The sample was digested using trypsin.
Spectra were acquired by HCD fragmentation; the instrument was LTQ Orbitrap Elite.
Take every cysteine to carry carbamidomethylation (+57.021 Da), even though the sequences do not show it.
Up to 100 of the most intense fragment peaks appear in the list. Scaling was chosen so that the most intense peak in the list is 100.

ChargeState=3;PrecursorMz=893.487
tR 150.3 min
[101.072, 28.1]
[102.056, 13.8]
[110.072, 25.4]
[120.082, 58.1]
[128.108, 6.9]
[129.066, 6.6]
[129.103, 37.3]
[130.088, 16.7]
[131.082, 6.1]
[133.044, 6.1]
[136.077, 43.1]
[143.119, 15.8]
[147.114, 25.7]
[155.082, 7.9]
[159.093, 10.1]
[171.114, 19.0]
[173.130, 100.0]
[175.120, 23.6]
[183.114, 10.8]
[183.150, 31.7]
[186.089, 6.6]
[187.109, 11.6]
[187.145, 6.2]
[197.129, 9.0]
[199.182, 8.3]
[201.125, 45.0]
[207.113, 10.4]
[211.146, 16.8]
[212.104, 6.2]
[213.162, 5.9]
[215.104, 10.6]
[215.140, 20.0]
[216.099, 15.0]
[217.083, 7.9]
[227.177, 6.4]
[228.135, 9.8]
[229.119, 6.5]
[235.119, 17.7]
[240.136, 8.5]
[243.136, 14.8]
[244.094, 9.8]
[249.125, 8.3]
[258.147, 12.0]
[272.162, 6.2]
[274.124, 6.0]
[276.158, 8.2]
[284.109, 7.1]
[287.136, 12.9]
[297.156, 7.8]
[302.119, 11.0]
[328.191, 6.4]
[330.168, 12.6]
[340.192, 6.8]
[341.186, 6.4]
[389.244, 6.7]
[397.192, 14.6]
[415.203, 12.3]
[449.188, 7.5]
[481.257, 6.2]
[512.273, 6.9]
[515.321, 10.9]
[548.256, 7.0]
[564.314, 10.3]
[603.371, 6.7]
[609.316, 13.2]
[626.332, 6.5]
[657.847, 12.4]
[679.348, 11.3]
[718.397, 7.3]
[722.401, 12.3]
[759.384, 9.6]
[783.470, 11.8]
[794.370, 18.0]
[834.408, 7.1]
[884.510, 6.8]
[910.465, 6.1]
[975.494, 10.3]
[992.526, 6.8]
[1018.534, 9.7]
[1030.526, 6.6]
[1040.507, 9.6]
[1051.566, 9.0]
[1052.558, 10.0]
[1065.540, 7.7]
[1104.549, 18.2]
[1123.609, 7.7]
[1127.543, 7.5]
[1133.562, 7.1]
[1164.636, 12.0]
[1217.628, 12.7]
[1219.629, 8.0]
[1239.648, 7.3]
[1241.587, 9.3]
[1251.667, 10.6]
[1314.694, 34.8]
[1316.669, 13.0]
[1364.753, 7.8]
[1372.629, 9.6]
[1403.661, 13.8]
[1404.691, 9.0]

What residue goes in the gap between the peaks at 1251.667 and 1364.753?
Observed difference: 113.086. Matching residue: leucine or isoleucine (L/I). Residue mass: 113.084.

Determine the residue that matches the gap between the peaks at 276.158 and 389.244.
Gap: 113.086 | Match: leucine or isoleucine (L/I) | Residue mass: 113.084

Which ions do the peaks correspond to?
mz,ion
147.114,y1
276.158,y2
389.244,y3
603.371,y5
718.397,y6
975.494,y8
1104.549,y9
1217.628,y10
609.316,y10^2+
1314.694,y11
657.847,y11^2+
1018.534,y17^2+
1239.648,y21^2+
201.125,b2
1123.609,b10
1251.667,b11
626.332,b11^2+
1364.753,b12
129.103,y1-H2O
130.088,y1-NH3
258.147,y2-H2O
183.114,b2-H2O
512.273,b5-H2O
722.401,b7-H2O
173.130,a2
330.168,int TDI
481.257,int PHFV
101.072,imm. Q
102.056,imm. E
110.072,imm. H
120.082,imm. F

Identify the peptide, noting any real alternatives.
TVTDILPHFVQLPIEEQDTLIEK 99%

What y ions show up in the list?
y1, y2, y3, y5, y6, y8, y9, y10, y11, y17 and y21.

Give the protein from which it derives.
Uncharacterized protein (COE2, Q5AGX2), residues 34 to 56.